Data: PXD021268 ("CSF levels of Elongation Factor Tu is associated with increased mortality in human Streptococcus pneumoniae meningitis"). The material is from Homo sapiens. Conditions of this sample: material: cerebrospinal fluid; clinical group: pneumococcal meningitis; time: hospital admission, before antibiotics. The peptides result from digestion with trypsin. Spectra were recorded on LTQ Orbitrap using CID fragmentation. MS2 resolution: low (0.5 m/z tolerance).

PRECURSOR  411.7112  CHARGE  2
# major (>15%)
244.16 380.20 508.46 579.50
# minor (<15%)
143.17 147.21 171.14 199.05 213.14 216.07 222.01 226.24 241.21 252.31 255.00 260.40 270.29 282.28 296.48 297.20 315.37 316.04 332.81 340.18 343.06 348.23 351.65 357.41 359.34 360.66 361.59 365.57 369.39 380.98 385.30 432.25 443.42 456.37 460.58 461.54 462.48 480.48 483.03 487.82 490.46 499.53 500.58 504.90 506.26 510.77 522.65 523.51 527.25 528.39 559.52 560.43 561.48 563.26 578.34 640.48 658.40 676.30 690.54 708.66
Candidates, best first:
1. [Carbamidomethyl]-GEAFTLK	75%
2. GE[Carbamidomethyl]AFTLK	10%
Neutral mass: 821.408 Da
Annotation, assuming the first:
147.21 y1
216.07 a2
244.16 b2
260.40 y2
315.37 b3
462.48 b4
490.46 y4-H2O
508.46 y4
561.48 y5-H2O
579.50 y5
690.54 y6-H2O
708.66 y6